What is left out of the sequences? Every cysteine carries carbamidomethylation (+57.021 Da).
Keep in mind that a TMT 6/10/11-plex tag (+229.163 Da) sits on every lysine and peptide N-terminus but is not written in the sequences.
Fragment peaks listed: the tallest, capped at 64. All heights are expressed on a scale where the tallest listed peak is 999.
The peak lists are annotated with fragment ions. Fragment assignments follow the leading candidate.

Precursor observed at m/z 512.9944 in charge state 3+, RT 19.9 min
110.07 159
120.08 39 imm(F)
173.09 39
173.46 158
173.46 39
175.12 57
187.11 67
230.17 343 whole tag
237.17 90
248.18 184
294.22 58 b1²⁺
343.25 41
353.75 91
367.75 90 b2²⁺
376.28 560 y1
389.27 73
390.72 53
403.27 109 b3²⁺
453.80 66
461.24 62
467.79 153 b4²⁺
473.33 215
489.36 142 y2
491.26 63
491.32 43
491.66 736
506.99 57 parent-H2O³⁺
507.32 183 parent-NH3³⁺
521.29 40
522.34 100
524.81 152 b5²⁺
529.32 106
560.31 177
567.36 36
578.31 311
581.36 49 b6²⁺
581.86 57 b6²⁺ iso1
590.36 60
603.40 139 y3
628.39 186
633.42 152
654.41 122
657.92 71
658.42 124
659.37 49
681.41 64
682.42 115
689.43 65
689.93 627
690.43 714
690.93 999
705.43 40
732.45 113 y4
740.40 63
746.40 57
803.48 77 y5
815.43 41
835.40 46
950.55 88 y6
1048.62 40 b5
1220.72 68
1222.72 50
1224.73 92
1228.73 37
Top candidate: KFAENLK
Posterior probability: 99%
PTMs: only the fixed ones | Calculated monoisotopic mass: 1535.9644 Da | Precursor mass error: -2.0 ppm | Bond coverage: 6 of 6 | Species: Homo sapiens | Order not fixed by the main ion series: none

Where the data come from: Species: Homo sapiens. Recorded for this sample: material: sperm from semen; clinical group: normal. Digestion was done with trypsin. Mass spectrometer: Orbitrap Fusion. Fragmentation method: HCD.